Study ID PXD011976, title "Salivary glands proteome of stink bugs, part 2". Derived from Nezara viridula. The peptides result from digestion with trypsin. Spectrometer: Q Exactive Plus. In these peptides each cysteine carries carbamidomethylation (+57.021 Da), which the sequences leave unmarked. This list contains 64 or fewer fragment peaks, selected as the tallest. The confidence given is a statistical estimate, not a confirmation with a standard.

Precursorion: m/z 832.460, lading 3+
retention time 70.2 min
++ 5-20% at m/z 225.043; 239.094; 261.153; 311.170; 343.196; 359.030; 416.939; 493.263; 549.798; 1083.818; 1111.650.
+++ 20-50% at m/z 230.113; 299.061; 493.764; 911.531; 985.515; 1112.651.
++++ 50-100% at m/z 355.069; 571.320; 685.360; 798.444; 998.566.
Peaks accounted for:
261.153: y2
571.320: y5
685.360: y6
798.444: y7
911.531: y8
998.566: y9
1111.650: y10
230.113: b2
343.196: b3
985.515: b9
311.170: internal PNV
Candidates, best first:
- TQLINMANVLQSAISIINPNVNK: 0.90
Modified residues: none | Calculated mass: 2494.3577 Da | Bond coverage: 10 of 22 | Order not fixed by the main ion series: T1-Q2, I4-V9, L10-A13, P19-V21, N22-K23